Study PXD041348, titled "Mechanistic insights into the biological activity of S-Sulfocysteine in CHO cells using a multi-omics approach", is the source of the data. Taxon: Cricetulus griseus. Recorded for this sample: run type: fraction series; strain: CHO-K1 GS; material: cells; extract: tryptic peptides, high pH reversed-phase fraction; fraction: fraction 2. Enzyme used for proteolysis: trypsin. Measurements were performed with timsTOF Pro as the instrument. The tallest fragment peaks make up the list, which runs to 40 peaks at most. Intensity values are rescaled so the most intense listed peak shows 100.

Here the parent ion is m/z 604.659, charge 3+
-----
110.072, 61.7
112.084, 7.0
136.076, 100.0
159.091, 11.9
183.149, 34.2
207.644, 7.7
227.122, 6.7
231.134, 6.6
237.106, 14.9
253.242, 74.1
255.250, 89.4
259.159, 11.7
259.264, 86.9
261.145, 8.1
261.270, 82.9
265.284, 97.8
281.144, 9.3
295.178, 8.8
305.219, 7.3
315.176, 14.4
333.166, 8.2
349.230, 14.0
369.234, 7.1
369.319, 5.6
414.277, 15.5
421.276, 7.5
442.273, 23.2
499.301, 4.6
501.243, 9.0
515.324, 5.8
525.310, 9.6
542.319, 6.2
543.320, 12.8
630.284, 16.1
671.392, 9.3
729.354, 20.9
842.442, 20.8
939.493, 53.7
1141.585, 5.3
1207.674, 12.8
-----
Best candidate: [TMTpro]-HTQTTPLVEYYR (confidence 99%)
Mods: a TMTpro tag on the N-terminus | Monoisotopic mass: 1810.9538 Da | Bonds covered: 8 of 11 | Precursor neutral mass: 1810.955 Da | Cleavage: one end was not made by the enzyme | Order not shown by the fragments: Y10-R12
Ion assignments: {"y3 +YYR": 501.24, "y4 +E": 630.28, "y5 +V": 729.35, "y6 +L": 842.44, "y7 +P": 939.49, "y9 +TT": 1141.59, "b1 +[TMTpro]-H": 442.27, "b2 +T": 543.32, "b2-H2O": 525.31, "a1": 414.28, "a2": 515.32, "H immonium": 110.07, "Y immonium": 136.08}